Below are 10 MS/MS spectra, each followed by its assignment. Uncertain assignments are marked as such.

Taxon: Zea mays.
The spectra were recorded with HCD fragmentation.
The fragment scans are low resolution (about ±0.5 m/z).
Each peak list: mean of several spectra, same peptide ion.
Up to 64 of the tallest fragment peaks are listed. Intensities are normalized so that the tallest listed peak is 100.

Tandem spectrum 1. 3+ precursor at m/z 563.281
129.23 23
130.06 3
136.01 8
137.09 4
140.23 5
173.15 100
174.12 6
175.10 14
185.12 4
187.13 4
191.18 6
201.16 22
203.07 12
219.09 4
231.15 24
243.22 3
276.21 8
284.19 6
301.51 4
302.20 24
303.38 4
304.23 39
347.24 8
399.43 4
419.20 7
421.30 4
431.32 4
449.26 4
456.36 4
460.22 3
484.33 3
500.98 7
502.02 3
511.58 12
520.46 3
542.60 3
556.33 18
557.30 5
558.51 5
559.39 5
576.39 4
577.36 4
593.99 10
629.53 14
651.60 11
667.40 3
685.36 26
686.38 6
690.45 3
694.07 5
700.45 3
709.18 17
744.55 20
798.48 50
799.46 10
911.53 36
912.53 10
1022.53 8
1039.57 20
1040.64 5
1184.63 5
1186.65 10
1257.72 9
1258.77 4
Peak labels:
y1	175.10
y2	304.23
y3	419.20
y4	556.33
y5	685.36
y6	798.48
y7	911.53
y7++	456.36
y8	1039.57
y8++	520.46
y8+++	347.24
y9	1186.65
y9++	593.99
y10	1257.72
y10++	629.53
y11++	694.07
y12++	744.55
b2	201.16
b3	302.20
b4	431.32
y5-H2O	667.40
y8-NH3	1022.53
b3-H2O	284.19
b5-H2O	484.33
a2	173.15
y4 iso1	557.30
y5 iso1	686.38
y6 iso1	799.46
y7 iso1	912.53
y8 iso1	1040.64
y10 iso1	1258.77
Putative peptide: TVTEAFQILEHDER
Probability: 0.99
Modified residues: none
Bonds covered: 12 of 13

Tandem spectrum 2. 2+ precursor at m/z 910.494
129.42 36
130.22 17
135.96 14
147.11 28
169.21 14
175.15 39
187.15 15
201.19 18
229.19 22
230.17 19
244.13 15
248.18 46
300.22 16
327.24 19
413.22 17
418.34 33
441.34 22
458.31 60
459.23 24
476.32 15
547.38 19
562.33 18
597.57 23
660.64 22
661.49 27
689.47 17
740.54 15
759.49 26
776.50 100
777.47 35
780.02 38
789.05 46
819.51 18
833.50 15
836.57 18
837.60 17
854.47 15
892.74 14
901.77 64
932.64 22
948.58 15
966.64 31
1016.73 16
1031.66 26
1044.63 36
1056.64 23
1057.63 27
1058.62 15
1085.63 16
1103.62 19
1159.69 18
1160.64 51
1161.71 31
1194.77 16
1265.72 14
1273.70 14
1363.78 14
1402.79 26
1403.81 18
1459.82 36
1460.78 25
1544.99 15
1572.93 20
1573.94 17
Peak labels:
y1	147.11
y2	248.18
y4	418.34
y5	547.38
y10	1044.63
y11	1159.69
b4	562.33
b5	661.49
b6	776.50
b7	833.50
b8	932.64
b9	1031.66
b10	1160.64
b11	1273.70
b12	1402.79
b13	1459.82
b14	1572.93
b6-NH3	759.49
precursor-H2O++	901.77
b6 iso1	777.47
b10 iso1	1161.71
b12 iso1	1403.81
b13 iso1	1460.78
b14 iso1	1573.94
Putative peptide: RYEIVN(deam)GVVEIEGITK
Probability: 0.99
Modified residues: deamidation on N6
Bonds covered: 12 of 15

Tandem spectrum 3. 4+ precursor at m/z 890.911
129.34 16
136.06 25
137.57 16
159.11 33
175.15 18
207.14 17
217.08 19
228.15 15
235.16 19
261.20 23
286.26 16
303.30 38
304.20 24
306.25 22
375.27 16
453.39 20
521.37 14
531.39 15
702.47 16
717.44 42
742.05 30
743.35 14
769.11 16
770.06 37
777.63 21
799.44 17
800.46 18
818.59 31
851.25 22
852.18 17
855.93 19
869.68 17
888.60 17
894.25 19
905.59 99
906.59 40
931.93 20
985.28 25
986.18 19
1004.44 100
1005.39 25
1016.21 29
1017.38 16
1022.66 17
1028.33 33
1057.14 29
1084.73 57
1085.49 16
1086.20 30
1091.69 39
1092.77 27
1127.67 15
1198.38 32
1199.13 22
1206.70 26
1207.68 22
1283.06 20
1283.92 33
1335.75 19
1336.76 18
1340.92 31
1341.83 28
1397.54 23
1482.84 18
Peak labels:
y2	303.30
y4	531.39
y6	717.44
y7	818.59
y8	905.59
y8++	453.39
y10	1091.69
y11	1206.70
y12	1335.75
y13	1482.84
y13++	742.05
y14++	777.63
y15++	851.25
y18++	1016.21
y19++	1084.73
y21++	1198.38
y21+++	799.44
y23++	1283.06
y23+++	855.93
y24++	1340.92
y24+++	894.25
y25++	1397.54
y25+++	931.93
y26+++	985.28
y29+++	1057.14
y30+++	1086.20
b2	159.11
b3	306.25
y2-NH3	286.26
b4-H2O	375.27
y7-H2O or b16-H2O++	800.46
y8 iso1	906.59
y10 iso1	1092.77
y11 iso1	1207.68
y12 iso1	1336.76
Putative peptide: SAFSSAGC(cam)LDGLNIHSNEFAFEDSVSTGEIDRK
Probability: 0.99
Modified residues: carbamidomethylation on C8
Bonds covered: 21 of 32

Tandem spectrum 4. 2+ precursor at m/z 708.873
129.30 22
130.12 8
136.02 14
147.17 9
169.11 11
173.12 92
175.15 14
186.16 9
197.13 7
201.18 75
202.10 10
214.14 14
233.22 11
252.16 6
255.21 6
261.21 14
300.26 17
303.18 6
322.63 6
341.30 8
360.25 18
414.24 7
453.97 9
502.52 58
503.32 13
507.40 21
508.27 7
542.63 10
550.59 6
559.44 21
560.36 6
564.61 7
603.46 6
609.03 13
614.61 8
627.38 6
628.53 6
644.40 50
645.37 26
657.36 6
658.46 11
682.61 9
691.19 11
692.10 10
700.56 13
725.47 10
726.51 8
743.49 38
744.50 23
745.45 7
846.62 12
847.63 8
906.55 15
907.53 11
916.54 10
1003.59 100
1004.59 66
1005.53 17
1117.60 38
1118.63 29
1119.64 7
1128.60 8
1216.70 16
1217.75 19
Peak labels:
y1	175.15
y2	303.18
y3	360.25
y4	507.40
y5	644.40
y6	743.49
y7	906.55
y7++	453.97
y8	1003.59
y8++	502.52
y9	1117.60
y9++	559.44
y10	1216.70
y10++	609.03
y11++	658.46
b2	201.18
b3	300.26
b4	414.24
y5-NH3	627.38
y6-H2O	725.47
b6-NH3	657.36
a2	173.12
imm Y	136.02
y4 iso1	508.27
y5 iso1	645.37
y6 iso1	744.50
y8 iso1	1004.59
y9 iso1	1118.63
Putative peptide: TVVNPYVHFGQR
Probability: 0.99
Modified residues: none
Bonds covered: 11 of 11

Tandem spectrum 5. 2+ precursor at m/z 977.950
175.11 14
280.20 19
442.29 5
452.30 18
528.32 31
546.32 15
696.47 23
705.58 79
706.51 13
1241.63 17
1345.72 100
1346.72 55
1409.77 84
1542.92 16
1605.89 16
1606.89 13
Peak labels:
y1	175.11
y11	1241.63
y13	1409.77
y13++	705.58
y15	1605.89
b5	546.32
b5-H2O	528.32
b7-H2O	696.47
y15 iso1	1606.89
Putative peptide: TM(ox)TPVPADGTTM(ox)GEIVM(ox)R
Probability: 0.60

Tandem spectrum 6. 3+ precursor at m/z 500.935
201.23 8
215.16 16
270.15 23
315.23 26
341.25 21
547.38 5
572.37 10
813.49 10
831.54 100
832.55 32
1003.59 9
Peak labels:
y7	831.54
y9	1003.59
y4-NH3	547.38
y7-H2O	813.49
y7 iso1	832.55
Putative peptide: VIVDATAPGLDHHR
Probability: 0.60

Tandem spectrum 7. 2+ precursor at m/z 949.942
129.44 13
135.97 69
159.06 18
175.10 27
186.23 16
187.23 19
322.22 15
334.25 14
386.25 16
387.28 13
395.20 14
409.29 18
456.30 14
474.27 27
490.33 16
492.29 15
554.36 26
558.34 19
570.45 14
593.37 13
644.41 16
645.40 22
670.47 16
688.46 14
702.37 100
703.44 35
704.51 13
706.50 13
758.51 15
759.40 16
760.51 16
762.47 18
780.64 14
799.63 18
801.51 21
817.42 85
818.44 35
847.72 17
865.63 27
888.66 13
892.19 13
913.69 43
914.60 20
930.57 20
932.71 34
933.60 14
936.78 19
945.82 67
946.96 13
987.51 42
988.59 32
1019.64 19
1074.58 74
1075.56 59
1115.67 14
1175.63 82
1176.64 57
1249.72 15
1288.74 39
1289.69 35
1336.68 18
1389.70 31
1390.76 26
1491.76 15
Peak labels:
y1	175.10
y3	395.20
y4	558.34
y5	645.40
y6	702.37
y7	817.42
y8	930.57
y9	987.51
y10	1074.58
y11	1175.63
y12	1288.74
y13	1389.70
b4	409.29
b3-H2O	334.25
b5-H2O	492.29
b6-H2O	593.37
b7-H2O	706.50
imm Y	135.97
y6 iso1	703.44
y7 iso1	818.44
y9 iso1	988.59
y10 iso1	1075.56
y11 iso1	1176.64
y12 iso1	1289.69
y13 iso1	1390.76
Putative peptide: TSYGTTLTSGLN(deam)GSYGYR
Probability: 0.99
Modified residues: deamidation on N12
Bonds covered: 13 of 17

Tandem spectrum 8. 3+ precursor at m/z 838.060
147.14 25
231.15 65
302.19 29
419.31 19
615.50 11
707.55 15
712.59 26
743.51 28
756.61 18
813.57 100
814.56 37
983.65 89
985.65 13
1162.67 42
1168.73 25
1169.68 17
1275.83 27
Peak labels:
y1	147.14
y7	813.57
y9	983.65
y11	1168.73
b2	231.15
y20-H2O+++	712.59
b14-H2O++	756.61
y7 iso1	814.56
y11 iso1	1169.68
Putative peptide: TEEEAVHM(ox)ANDTNAGLAAYIFTK
Probability: 0.60

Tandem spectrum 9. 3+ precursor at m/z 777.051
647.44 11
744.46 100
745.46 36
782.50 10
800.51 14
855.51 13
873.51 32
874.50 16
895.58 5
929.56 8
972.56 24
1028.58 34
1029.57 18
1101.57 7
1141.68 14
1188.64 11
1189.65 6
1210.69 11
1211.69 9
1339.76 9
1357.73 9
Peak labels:
y6	647.44
y7	744.46
y8	873.51
y9	972.56
y10	1101.57
y11	1188.64
b7	800.51
b9	1028.58
b10	1141.68
b12	1357.73
y8-H2O	855.51
b7-H2O	782.50
b8-H2O	895.58
b11-H2O	1210.69
b12-H2O	1339.76
y7 iso1	745.46
y8 iso1	874.50
b9 iso1	1029.57
y11 iso1	1189.65
b11-H2O iso1	1211.69
Putative peptide: VFSSHLELDLSEVEPC(cam)VSGPK
Probability: 0.90
Modified residues: carbamidomethylation on C16
Bonds covered: 8 of 20

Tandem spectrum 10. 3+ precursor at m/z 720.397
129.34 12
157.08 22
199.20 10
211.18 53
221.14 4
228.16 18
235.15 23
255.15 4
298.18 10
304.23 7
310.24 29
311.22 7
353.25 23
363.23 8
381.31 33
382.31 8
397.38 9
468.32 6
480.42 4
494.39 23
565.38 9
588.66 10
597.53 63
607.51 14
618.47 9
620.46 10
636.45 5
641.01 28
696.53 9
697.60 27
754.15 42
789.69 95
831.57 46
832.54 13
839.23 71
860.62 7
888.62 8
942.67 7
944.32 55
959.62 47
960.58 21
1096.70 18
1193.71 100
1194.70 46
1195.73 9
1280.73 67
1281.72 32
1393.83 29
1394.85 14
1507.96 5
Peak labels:
y5++	310.24
y7	831.57
y8	959.62
y8++	480.42
y9	1096.70
y10	1193.71
y10++	597.53
y11	1280.73
y11++	641.01
y12	1393.83
y12++	697.60
y13++	754.15
y14++	789.69
y15++	839.23
y17++	944.32
y8-NH3	942.67
b3-H2O	255.15
b4-NH3	353.25
b6-NH3	565.38
b7-NH3	636.45
y7 iso1	832.54
y8 iso1	960.58
y10 iso1	1194.70
y11 iso1	1281.72
y12 iso1	1394.85
Putative peptide: SNAPLVALLSPHQLVAQNMR
Probability: 0.98
Modified residues: none
Bonds covered: 11 of 19